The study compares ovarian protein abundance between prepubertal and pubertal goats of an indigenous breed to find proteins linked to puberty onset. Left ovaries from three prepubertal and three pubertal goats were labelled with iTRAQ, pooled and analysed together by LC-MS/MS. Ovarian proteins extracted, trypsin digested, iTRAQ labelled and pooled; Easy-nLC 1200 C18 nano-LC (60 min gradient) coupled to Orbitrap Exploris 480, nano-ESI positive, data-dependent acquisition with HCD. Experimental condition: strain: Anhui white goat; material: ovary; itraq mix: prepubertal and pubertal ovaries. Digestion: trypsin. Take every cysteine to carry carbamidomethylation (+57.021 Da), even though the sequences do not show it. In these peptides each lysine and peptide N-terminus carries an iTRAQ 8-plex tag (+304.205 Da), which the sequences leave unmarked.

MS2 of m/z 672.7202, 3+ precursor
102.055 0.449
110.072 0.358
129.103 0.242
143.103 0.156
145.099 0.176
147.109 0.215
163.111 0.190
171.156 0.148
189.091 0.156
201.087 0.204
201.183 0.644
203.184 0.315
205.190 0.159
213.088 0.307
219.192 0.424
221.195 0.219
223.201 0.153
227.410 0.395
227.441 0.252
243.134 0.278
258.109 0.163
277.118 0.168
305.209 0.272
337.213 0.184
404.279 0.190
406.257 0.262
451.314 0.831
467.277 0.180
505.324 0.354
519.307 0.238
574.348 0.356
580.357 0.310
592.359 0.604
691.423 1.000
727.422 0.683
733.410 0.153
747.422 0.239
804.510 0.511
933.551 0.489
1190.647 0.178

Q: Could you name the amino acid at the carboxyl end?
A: That is lysine (K).

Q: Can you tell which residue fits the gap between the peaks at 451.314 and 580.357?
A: With a residue mass of 129.043, glutamate (E) matches the gap of 129.043.

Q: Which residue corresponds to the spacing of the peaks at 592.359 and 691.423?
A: The interval measures 99.064 and matches valine (V), residue mass 99.068.

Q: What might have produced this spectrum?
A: TVSVLEAEGVFEK 0.99

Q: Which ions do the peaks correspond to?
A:
- 102.055: immonium E
- 201.087: internal EA
- 243.134: internal LE
- 277.118: internal FE
- 305.209: tag ion
- 406.257: b1
- 451.314: y1
- 505.324: b2
- 574.348: b3-H2O
- 580.357: y2
- 592.359: b3
- 691.423: b4
- 727.422: y3
- 804.510: b5
- 933.551: b6
- 1190.647: b9